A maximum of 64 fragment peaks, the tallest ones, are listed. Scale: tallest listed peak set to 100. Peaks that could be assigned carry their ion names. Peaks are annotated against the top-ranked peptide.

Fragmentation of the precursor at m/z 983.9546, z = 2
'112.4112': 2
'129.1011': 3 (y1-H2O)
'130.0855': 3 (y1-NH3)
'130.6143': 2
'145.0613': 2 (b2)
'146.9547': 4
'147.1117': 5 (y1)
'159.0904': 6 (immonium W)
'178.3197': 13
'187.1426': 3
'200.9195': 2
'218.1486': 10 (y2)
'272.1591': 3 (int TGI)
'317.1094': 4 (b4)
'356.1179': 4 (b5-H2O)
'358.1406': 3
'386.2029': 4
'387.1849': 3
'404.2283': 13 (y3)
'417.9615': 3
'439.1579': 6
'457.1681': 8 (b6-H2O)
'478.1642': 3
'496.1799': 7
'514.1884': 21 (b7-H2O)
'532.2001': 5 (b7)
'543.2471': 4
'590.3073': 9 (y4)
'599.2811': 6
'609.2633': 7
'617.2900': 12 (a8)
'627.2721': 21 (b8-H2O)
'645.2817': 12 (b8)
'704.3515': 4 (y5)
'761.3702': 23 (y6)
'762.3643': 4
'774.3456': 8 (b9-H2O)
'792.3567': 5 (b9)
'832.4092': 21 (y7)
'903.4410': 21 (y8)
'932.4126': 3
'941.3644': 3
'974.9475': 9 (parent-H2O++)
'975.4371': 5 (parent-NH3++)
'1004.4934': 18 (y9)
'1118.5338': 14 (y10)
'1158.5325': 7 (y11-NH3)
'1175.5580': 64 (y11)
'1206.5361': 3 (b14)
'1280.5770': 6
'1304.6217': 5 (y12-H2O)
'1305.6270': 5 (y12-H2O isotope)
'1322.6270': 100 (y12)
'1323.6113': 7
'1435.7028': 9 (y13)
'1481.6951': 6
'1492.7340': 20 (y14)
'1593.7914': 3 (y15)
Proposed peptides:
* SGDGGTGIFGNTAAGNWWAK [99%]
Monoisotopic mass: 1965.8969 Da
Mass error: -1.2 ppm
Intensity explained: 83%
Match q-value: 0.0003
Neutral mass: 1965.895 Da
Residues the ladder does not order: S1-G2, D3-G4

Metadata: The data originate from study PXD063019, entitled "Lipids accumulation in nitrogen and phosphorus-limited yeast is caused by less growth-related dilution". Organisms in this study: Yarrowia lipolytica and Rhodotorula toruloides. Experimental condition: strain: IFO0880; material: cells; method: label-free data-dependent acquisition, Orbitrap Fusion Lumos. Enzyme used for proteolysis: trypsin. For these spectra the fragmentation method was HCD.